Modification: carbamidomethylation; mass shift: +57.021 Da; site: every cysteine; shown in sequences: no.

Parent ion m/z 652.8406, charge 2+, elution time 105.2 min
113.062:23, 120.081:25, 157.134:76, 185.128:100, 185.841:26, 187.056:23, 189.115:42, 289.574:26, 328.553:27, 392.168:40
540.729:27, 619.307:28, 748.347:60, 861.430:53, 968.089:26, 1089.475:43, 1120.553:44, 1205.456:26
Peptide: ALASTLESDEIR
Certainty: 90%
PTMs: none
Calculated mass: 1303.6620 Da
Mass error: +3.6 ppm
Bond coverage: 4 of 11
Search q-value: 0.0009
Source protein: non-specific serine/threonine protein kinase (LOC112292599, A9SIW9)
Location: 425-436
Observed mass: 1303.667 Da
Order not shown by the fragments: A1-L2, A3-T5, S8-R12
Assigned peaks:
619.307 → y5
748.347 → y6
861.430 → y7
1120.553 → y10
185.128 → b2
157.134 → a2

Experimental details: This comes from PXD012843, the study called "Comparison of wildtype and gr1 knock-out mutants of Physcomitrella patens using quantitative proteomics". Derived from Physcomitrium patens. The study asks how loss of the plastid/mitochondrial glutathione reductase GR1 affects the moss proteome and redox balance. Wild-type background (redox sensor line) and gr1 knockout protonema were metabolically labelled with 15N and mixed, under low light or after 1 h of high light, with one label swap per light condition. The enzyme used for digestion was trypsin. Fragment spectra were generated by HCD and measured on Q Exactive.